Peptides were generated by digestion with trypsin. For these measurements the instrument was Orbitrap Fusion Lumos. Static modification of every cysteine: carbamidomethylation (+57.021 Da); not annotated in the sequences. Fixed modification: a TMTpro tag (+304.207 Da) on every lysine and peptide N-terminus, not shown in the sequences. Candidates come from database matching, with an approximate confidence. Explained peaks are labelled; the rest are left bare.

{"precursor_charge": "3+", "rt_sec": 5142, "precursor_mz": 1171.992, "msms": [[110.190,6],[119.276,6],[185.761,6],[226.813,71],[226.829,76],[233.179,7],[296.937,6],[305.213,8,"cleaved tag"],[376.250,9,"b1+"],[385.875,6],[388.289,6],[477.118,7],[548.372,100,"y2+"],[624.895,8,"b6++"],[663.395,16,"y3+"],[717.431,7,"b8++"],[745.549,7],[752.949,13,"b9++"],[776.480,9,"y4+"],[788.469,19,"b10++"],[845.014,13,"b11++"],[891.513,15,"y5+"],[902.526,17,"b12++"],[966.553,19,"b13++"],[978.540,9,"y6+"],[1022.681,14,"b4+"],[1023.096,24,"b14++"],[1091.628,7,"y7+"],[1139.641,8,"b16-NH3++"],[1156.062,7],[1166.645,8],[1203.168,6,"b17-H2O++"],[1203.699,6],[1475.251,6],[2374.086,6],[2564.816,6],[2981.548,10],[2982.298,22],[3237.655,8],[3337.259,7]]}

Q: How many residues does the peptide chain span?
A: Peptide length = 24 residues.

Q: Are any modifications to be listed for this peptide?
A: Yes. Modification(s): deamidation on N20.

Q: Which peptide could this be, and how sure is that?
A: ATLKPEGQAALDQLYSQLSN[Deamidated]LDPK (99%)

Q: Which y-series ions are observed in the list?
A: y2, y3, y4, y5, y6 and y7.

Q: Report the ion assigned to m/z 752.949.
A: m/z 752.949 corresponds to b9++, i.e. the first 9 residues (ATLKPEGQA), charge 2+.